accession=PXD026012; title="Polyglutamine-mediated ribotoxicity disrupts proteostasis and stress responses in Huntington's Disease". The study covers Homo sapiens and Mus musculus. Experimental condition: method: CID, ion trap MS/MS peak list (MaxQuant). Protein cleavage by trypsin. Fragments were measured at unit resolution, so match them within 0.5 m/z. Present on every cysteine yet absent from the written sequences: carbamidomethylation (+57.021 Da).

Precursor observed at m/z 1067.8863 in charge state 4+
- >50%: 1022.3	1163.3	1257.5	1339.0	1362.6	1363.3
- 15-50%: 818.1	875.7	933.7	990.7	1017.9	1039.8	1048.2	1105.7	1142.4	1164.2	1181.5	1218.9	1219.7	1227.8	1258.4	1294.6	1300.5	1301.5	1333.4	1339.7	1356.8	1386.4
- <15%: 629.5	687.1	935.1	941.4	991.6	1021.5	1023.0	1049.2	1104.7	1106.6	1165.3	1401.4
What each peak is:
629.5 → y11^2
687.1 → y12^2 +D
818.1 → y14^2 +FD
875.7 → y15^2 +D
990.7 → y17^2 +DD
1048.2 → y18^2 +D
1105.7 → y19^2 +D
1163.3 → y20^2 +D
1227.8 → y21^2 +E
941.4 → y24^3 +D(+21.98)DD
1142.4 → y29^3
1218.9 → y31^3 +DD
1300.5 → y33^3 +ED
1339.0 → y34^3 +D
1362.6 → y35^3 +A
1257.5 → y11 or y32^3
Peptide matches: {"LAADEDDDDDDEEDDDEDDDDDDFDDEEAEEKAPVKK and a sodium ion in place of a proton (+21.982 Da), position not fixed by the fragments": "40%"}
Measured neutral mass: 4267.516 Da